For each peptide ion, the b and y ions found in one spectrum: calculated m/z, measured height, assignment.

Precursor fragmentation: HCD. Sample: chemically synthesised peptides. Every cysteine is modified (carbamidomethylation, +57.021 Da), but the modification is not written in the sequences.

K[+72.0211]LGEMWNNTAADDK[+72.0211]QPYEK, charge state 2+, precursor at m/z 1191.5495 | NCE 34
147.113 8 y_1
276.155 21 y_2
314.207 18 b_2
371.229 28 b_3
439.219 15 y_3
500.271 11 b_4
536.271 100 y_4
631.312 3 b_5
664.330 6 y_5
864.446 7 y_6
931.434 2 b_7
979.473 6 y_7
1094.500 5 y_8
1165.537 5 y_9
1236.574 7 y_10
1451.665 3 y_12

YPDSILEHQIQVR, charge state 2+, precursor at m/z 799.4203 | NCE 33
175.119 41 y_1
261.123 9 b_2
274.187 9 y_2
376.150 12 b_3
390.727 10 y_6++
402.246 18 y_3
455.249 3 y_7++
463.182 20 b_4
511.791 11 y_8++
515.330 22 y_4
568.333 2 y_9++
576.266 8 b_5
611.849 22 y_10++
643.389 31 y_5
669.362 12 y_11++
689.350 2 b_6
717.889 45 y_12++
780.448 82 y_6
818.393 2 b_7
909.490 80 y_7
955.452 5 b_8
1022.574 100 y_8
1083.510 3 b_9
1135.658 20 y_9
1196.595 3 b_10
1222.690 27 y_10
1337.717 32 y_11
1423.722 2 b_12
1434.770 6 y_12

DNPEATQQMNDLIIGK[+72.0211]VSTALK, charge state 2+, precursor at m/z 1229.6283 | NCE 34
147.113 54 y_1
230.077 52 b_2
260.197 31 y_2
327.130 22 b_3
331.234 38 y_3
432.282 23 y_4
456.173 36 b_4
519.314 58 y_5
527.210 31 b_5
618.382 41 y_6
875.520 86 y_8
884.374 18 b_8
988.604 100 y_9
1101.688 22 y_10
1214.772 30 y_11

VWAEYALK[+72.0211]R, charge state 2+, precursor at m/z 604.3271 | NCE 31
175.119 14 y_1
286.155 42 b_2
357.192 9 b_3
361.713 1 y_5++
375.235 8 y_2
486.235 3 b_4
488.319 7 y_3
554.793 1 y_8++
559.356 16 y_4
649.298 1 b_5
720.335 1 b_6
722.420 32 y_5
851.462 30 y_6
922.499 100 y_7
1033.535 1 b_8
1108.579 6 y_8

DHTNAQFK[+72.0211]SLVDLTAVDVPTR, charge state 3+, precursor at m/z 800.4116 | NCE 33
175.119 100 y_1
253.093 8 b_2
373.219 16 y_3
472.288 45 y_4
587.315 24 y_5
667.279 12 b_6
686.383 19 y_6
858.468 28 y_8
1014.464 12 b_8
1086.579 25 y_10

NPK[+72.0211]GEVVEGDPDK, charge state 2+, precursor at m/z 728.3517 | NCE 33
147.113 15 y_1
212.103 4 b_2
262.140 10 y_2
359.193 93 y_3
412.219 25 b_3
469.241 4 b_4
474.219 5 y_4
531.241 22 y_5
598.283 7 b_5
622.804 4 y_11++
660.284 21 y_6
671.330 55 y_12++
697.352 6 b_6
759.352 26 y_7
796.420 4 b_7
858.420 22 y_8
987.463 12 y_9
1044.484 100 y_10
1097.511 2 b_10
1244.600 18 y_11

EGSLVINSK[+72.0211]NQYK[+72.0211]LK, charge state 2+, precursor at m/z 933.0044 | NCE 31
147.113 45 y_1
187.071 4 b_2
260.197 15 y_2
274.103 62 b_3
387.187 58 b_4
460.313 40 y_3
486.256 61 b_5
576.817 3 y_8++
599.340 7 b_6
623.376 27 y_4
633.838 3 y_9++
690.380 1 y_10++
703.352 1 b_12++
713.383 1 b_7
751.435 9 y_5
796.456 1 y_12++
800.415 4 b_8
859.952 4 b_14++
865.478 35 y_6
868.483 14 y_14++
1065.594 19 y_7
1114.574 1 b_10
1152.626 39 y_8
1266.669 100 y_9
1379.753 86 y_10
1478.821 16 y_11
1591.905 2 y_12

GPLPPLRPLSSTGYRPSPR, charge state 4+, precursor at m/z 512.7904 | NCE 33
155.081 23 b_2
175.119 3 y_1
268.166 3 b_3
272.172 1 y_2
456.257 2 y_4
491.936 1 y_13+++
510.765 1 y_9++
529.630 2 y_14+++
554.281 1 y_10++
561.981 31 y_15+++
594.332 100 y_16+++
610.823 1 y_11++
632.027 17 y_17+++
659.349 5 y_12++
842.468 1 y_15++

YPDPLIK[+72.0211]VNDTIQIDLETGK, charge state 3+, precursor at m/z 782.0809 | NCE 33
147.113 21 y_1
204.134 26 y_2
261.123 6 b_2
305.182 72 y_3
376.150 28 b_3
434.225 40 y_4
450.247 20 b_7++
547.309 43 y_5
586.287 25 b_5
662.336 77 y_6
664.840 12 b_11++
699.371 67 b_6
775.420 86 y_7
899.487 56 b_7
903.478 100 y_8
998.556 52 b_8
1016.562 31 y_9
1112.599 11 b_9
1117.610 15 y_10
1227.626 19 b_10
1232.637 10 y_11
1328.673 18 b_11
1346.680 14 y_12

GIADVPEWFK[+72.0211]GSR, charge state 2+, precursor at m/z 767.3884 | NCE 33
171.113 44 b_2
175.119 25 y_1
242.150 11 b_3
262.151 3 y_2
319.172 8 y_3
357.177 32 b_4
456.245 5 b_5
519.289 9 y_4
539.769 8 y_8++
666.357 10 y_5
852.436 20 y_6
981.479 8 y_7
1078.532 100 y_8
1177.600 9 y_9
1215.604 3 b_10
1292.627 5 y_10